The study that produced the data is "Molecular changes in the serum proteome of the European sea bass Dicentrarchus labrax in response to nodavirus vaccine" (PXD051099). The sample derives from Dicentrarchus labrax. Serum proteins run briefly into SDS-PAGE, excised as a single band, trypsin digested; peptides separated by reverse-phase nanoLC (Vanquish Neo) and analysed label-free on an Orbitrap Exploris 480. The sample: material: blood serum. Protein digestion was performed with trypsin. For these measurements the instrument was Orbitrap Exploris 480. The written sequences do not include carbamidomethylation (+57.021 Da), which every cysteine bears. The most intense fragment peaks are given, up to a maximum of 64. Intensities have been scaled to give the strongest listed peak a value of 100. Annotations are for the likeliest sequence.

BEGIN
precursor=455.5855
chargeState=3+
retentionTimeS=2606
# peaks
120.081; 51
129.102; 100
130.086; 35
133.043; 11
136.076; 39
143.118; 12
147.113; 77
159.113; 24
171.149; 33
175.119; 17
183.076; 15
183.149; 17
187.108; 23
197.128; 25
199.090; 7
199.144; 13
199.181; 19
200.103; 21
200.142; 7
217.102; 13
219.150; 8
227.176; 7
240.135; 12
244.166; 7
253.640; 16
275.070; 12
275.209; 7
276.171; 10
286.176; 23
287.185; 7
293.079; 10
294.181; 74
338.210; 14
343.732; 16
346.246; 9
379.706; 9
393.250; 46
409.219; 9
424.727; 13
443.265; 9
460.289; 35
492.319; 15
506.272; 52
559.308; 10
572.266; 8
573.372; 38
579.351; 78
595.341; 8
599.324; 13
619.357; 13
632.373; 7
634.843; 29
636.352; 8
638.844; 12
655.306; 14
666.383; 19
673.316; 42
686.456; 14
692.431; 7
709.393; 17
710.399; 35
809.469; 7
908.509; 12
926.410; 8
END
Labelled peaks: y1 (147.113), y2 (294.181), y3 (393.250), y3^2 (197.128), y4 (492.319), y5 (579.351), y6 (692.431), y8 (908.509), b2 (200.103), b5 (572.266), b6 (673.316), y1-18 (129.102), y1-17 (130.086), y2-18 (276.171), y6-17^2 (338.210), y11-17^2 (638.844), b2-17 (183.076), b6-18 (655.306), internal-SVV (286.176), immonium F (120.081)
Candidates, best first: {"AQEKDTISVVFK": "very high, 99%"}
Modified residues: none
Molecular formula: C61H101N15O20
Bonds covered: 9 of 11
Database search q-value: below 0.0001
From protein: Hephaestin (cp, A0A8C4EIT7)
Species: Dicentrarchus labrax
Measured neutral mass: 1363.735 Da
Residues the ladder does not order: A1-Q2, E3-K4